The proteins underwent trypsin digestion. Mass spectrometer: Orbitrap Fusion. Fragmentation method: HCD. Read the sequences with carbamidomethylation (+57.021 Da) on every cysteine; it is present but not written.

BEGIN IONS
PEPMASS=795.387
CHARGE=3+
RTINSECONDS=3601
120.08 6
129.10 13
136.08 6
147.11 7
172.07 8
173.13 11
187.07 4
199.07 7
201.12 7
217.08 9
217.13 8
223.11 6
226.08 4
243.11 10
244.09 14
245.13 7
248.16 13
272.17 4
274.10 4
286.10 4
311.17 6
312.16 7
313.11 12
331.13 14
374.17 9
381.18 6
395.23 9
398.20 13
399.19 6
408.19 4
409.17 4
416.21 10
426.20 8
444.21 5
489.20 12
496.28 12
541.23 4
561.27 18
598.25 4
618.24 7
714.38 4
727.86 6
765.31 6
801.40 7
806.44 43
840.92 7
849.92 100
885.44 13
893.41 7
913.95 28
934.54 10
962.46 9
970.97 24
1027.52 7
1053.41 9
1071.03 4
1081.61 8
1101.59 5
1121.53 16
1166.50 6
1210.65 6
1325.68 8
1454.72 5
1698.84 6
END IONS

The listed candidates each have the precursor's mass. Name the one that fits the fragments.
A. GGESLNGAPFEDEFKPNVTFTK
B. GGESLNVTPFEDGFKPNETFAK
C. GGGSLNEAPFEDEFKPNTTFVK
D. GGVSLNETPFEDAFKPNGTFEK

A fits best.

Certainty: 99%
Peak identities: 120.08 = immonium F, 129.10 = y(1)-H2O, 147.11 = y(1), 172.07 = internal-NG, 173.13 = internal-SL-CO, 187.07 = internal-GE, 199.07 = internal-ES-H2O, 201.12 = internal-SL, 217.08 = internal-ES, 217.13 = internal-PF-CO, 226.08 = b(3)-H2O, 243.11 = internal-NGA, 244.09 = b(3), 245.13 = internal-PF, 248.16 = y(2), 274.10 = internal-GES, 311.17 = internal-PNV, 313.11 = b(4)-H2O, 331.13 = b(4), 374.17 = internal-PFE, 395.23 = y(3), 416.21 = a(5), 426.20 = b(5)-H2O, 444.21 = b(5), 489.20 = internal-PFED, 496.28 = y(4), 541.23 = b(6)-NH3, 598.25 = b(7)-NH3, 618.24 = internal-PFEDE, 727.86 = y(12)++, 765.31 = internal-PFEDEF, 801.40 = y(13)++, 806.44 = y(7), 840.92 = y(14)-H2O++, 849.92 = y(14)++, 885.44 = y(15)++, 913.95 = y(16)++, 934.54 = y(8), 962.46 = y(17)-NH3++, 970.97 = y(17)++, 1027.52 = y(18)++, 1071.03 = y(19)++, 1081.61 = y(9), 1210.65 = y(10), 1325.68 = y(11), 1454.72 = y(12), 1698.84 = y(14)